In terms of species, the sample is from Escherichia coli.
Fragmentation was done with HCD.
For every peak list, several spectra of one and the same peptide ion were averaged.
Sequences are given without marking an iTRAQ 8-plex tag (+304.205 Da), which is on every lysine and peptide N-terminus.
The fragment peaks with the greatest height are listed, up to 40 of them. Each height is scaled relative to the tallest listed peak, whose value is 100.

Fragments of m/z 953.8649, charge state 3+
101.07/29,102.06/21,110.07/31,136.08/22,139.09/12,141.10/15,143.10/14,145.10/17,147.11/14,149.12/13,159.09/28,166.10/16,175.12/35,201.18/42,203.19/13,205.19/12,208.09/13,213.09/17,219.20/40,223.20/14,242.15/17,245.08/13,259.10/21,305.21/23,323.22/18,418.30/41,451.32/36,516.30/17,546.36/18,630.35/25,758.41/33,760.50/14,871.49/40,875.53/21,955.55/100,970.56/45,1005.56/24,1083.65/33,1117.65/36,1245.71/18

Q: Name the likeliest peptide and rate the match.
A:
1. IQTIDEIQSTETLIVLQNPIMR, firm, 99%

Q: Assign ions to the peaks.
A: 101.07: immonium Q | 102.06: immonium E | 175.12: y1 | 305.21: whole tag | 418.30: b1 | 516.30: y4 | 546.36: b2 | 630.35: y5 | 758.41: y6 | 760.50: b4 | 871.49: y7 | 875.53: b5 | 970.56: y8 | 1083.65: y9 | 1117.65: b7 | 1245.71: b8

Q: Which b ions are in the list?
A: b1, b2, b4, b5, b7 and b8.